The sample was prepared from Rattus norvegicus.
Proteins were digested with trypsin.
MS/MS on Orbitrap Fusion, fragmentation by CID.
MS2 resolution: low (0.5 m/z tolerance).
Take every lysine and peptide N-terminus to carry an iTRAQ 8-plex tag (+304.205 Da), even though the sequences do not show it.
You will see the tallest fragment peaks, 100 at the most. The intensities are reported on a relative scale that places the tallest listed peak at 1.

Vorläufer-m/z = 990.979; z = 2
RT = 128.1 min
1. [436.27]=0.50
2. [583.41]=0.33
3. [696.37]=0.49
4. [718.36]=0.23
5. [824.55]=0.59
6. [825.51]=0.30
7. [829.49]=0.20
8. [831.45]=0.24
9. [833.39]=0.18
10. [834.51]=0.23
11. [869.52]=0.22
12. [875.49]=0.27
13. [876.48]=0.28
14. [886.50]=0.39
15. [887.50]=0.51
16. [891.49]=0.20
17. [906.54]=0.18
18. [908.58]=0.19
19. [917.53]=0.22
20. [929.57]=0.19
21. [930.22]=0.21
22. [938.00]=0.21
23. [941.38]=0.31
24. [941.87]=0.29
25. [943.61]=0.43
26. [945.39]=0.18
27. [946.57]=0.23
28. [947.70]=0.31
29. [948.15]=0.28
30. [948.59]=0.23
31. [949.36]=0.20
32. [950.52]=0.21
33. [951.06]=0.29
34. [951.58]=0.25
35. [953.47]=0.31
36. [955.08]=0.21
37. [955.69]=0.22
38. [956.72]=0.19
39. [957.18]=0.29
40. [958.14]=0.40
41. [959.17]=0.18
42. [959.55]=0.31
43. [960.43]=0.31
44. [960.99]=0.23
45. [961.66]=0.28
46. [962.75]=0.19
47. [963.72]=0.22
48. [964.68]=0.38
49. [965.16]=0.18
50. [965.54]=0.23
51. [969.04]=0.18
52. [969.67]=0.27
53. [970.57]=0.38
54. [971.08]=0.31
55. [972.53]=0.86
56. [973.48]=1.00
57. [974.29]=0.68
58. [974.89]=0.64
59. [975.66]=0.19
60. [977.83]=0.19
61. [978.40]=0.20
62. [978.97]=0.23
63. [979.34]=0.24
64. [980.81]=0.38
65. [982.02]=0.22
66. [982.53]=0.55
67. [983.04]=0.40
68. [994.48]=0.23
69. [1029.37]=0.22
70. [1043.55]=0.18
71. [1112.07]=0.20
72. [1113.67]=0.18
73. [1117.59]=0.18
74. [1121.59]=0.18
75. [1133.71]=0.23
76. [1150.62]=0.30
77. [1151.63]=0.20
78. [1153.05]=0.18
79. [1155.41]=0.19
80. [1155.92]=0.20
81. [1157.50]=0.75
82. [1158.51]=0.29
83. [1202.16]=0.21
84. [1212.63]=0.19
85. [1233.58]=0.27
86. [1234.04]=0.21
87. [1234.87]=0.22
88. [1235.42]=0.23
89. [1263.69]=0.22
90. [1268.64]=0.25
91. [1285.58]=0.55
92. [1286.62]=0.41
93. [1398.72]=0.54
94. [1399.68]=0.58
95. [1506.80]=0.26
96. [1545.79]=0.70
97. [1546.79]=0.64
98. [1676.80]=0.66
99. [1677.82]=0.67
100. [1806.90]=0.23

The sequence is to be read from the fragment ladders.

Since the precursor at m/z 990.979 has charge 2+, its neutral mass is 1979.943 Da.

Reading from the C-terminal end, the y series starts at water plus a proton (19.018):
y 718.36: +699.34 = residues left unassigned
y 831.45: +113.09 = L/I
y 994.48: +163.03 = Y
y 1157.50: +163.02 = Y
y 1285.58: +128.08 = Q
y 1398.72: +113.14 = L/I
y 1545.79: +147.07 = F
Last y ion to MH+: 435.16 = M with the terminal +304.21

b series, N-terminal residue first, counted from a proton (1.007):
b1 436.27: +435.26 = M with the terminal +304.21
b2 583.41: +147.14 = F
b3 696.37: +112.96 = L/I
b4 824.55: +128.18 = Q
b6 1150.62: +326.07 = tentatively Y + Y
b7 1263.69: +113.07 = L/I
b9 1506.80: +243.11 = a gap that could be D + Q, or E + N, or G + W, or R + S
b 1806.90: +300.10 = a gap that could be H + Y, or N + W
Delta mass, final b ion to full peptide (MH+ minus water): 156.04 = R

These singly charged ions give only part of the sequence: MFLQYYL[gap 243.11][gap 300.10]R. Mass does not tell L from I, so L stands for either.

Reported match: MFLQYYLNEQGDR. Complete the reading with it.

243.11 Da is NE, whose residues add up to 243.086.
300.10 Da is QGD, whose residues add up to 300.107.
Calculated mass 1979.972 Da; observed 1979.943 Da.

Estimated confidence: secure
What each peak is: 1157.50 (y9); 1545.79 (y12); 1546.79 (y12 isotope); 824.55 (b4); 1399.68 (y11 isotope); 1285.58 (y10); 1398.72 (y11); 436.27 (b1); 696.37 (b3); 1286.62 (y10 isotope); 970.57 (b5-NH3); 583.41 (b2); 959.55 (a5); 1150.62 (b6); 825.51 (b4 isotope); 1158.51 (y9 isotope); 1506.80 (b9); 831.45 (y7); 1806.90 (b12); 718.36 (y6); 994.48 (y8); 1263.69 (b7); 1151.63 (b6 isotope)